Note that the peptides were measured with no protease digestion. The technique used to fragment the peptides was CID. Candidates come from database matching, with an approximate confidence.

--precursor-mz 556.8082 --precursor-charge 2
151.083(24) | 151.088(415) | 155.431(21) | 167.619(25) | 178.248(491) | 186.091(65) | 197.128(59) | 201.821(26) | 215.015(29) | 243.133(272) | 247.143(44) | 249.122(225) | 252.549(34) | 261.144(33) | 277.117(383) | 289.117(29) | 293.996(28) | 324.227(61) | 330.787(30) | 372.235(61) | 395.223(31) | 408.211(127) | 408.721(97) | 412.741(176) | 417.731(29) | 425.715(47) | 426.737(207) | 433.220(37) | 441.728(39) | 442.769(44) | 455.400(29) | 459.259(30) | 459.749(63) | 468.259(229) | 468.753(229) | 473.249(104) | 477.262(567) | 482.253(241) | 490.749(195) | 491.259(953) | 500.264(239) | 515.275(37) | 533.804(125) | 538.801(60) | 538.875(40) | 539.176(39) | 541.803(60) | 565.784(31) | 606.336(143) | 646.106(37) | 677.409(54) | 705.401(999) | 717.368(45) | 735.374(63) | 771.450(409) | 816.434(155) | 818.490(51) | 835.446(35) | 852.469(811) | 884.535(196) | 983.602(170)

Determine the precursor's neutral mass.
Computed: 1111.602 Da. Method: (m/z − 1.00728) × 2.

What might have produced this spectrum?
SRKSFVFEL (very strong)

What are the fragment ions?
y2-18 at 243.133; internal-FV at 247.143; internal-FE-28 at 249.122; y2 at 261.144; internal-FE at 277.117; b3 at 372.235; y3 at 408.211; b7-18^2 at 417.731; b7^2 at 426.737; b8-18^2 at 482.253; b8^2 at 491.259; b5 at 606.336; a6 at 677.409; b6 at 705.401; b7-17 at 835.446; b7 at 852.469

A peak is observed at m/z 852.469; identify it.
The ion b7 accounts for m/z 852.469: the first 7 residues (SRKSFVF), charge 1+.

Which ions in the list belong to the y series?
y2 and y3.

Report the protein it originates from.
Protein Daple (CCDC88C, Q9P219), residues 449 to 457.